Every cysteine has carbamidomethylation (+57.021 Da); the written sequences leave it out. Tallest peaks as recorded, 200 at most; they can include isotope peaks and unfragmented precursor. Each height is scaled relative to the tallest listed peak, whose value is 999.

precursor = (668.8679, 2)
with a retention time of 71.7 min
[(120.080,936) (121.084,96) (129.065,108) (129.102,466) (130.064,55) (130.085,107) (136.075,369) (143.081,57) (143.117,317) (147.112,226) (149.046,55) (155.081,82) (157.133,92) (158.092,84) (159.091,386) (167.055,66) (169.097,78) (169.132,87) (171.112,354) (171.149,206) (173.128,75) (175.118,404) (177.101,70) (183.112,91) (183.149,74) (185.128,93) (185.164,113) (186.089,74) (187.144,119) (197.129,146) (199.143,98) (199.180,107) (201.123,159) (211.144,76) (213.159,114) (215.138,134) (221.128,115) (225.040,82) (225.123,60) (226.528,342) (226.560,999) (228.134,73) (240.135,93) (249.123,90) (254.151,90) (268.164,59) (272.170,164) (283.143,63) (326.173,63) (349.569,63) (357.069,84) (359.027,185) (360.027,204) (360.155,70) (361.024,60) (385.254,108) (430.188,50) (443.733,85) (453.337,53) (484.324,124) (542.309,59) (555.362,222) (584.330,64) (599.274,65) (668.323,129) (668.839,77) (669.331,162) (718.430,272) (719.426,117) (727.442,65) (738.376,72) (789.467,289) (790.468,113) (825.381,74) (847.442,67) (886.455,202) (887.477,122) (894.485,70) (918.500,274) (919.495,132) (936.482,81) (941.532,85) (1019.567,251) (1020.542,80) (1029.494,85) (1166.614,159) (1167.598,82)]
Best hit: AVFTEAYAVLPR
Estimated confidence: 99%
Formula: C63H97N15O17 | Calculated monoisotopic mass: 1335.7187 Da | Precursor error: +1.9 ppm | Cleavages seen: 9 of 11 | Precursor neutral mass: 1335.721 Da
Peak annotations: 175.118 y1, 272.170 y2, 385.254 y3, 484.324 y4, 555.362 y5, 718.430 y6, 789.467 y7, 918.500 y8, 1166.614 y10, 171.112 b2, 158.092 y1-NH3, 143.117 a2, 120.080 immonium F, 136.075 immonium Y, 121.084 immonium F M+1, 790.468 y7 M+1

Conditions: Conditions of this sample: material: tomb wall material. For digestion, trypsin was used. The peptide ions were fragmented by HCD; the mass spectrometer was Orbitrap Exploris 480.